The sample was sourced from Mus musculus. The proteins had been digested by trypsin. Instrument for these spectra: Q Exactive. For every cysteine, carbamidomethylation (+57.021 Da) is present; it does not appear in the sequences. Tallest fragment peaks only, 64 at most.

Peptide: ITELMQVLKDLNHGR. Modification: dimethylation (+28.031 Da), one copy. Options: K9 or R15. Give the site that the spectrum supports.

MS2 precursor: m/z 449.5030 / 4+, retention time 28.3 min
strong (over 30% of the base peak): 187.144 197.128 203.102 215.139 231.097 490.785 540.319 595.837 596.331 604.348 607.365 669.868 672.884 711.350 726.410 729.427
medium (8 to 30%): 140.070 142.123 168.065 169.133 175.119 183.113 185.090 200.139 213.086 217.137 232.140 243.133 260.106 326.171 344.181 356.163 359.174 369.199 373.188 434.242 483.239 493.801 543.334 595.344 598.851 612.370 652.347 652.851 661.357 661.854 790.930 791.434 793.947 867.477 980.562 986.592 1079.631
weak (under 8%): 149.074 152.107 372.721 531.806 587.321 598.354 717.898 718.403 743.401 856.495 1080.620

A modification at K9 accounts for y1 at 175.119, y5 at 596.331 and y6 at 711.350, whereas one at R15 does not. The answer is K9, corresponding to ITELMQVLK[+28.0313]DLNHGR.

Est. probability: 90%
Matched peaks:
y1	175.119
a2	187.144
b2-H2O	197.128
TE-CO internal	203.102
TE-H2O internal	213.086
b2	215.139
TE internal	231.097
y2	232.140
EL internal	243.133
MQ internal	260.106
b3-H2O	326.171
b3	344.181
MQV internal	359.174
y3	369.199
LMQ internal	373.188
y7++	434.242
y4	483.239
y8++	490.785
y9-NH3++	531.806
y9++	540.319
y10-H2O++	595.344
y10-NH3++	595.837
y5	596.331
y10++	604.348
y11-NH3++	661.357
y11-NH3++ 13C	661.854
y11++	669.868
y6	711.350
y12-NH3++	717.898
y12-NH3++ 13C	718.403
y12++	726.410
y13++	790.930
y13++ 13C	791.434
y7	867.477
y8	980.562
y9	1079.631